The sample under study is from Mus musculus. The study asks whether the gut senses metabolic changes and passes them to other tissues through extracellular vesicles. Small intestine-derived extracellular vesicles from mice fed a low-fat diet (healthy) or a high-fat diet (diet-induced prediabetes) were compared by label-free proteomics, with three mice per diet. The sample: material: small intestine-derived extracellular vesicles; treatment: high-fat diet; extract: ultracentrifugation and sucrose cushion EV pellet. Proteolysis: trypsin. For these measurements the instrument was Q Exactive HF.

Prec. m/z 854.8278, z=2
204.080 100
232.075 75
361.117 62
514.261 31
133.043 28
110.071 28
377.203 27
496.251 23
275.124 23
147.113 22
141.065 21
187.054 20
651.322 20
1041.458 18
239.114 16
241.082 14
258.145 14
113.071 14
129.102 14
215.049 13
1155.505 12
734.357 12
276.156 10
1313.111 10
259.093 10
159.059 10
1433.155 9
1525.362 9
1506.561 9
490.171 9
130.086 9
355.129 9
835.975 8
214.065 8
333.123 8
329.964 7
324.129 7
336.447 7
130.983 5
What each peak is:
ion	m/z
a(2)	204.080
b(2)	232.075
b(3)	361.117
y(4)	514.261
a(1)	133.043
immonium H	110.071
y(3)	377.203
y(4)-H2O	496.251
HH internal	275.124
y(1)	147.113
y(5)	651.322
y(8)-CH4SO	1041.458
HT internal	239.114
EE-H2O internal	241.082
y(2)-H2O	258.145
y(1)-H2O	129.102
y(9)-CH4SO	1155.505
y(6)-CH4SO	734.357
y(2)	276.156
EE internal	259.093
y(1)-NH3	130.086
b(2)-H2O	214.065
a(3)	333.123
Candidate peptides:
1. C(cam)AEENC(cam)FM(ox)HHTEK 99%
Elemental formula: C68H101N21O25S3 | Calculated mass: 1707.6440 Da | Mass error: -1.7 ppm | Share of listed intensity explained: 78% | Backbone bonds with an ion: 7 of 12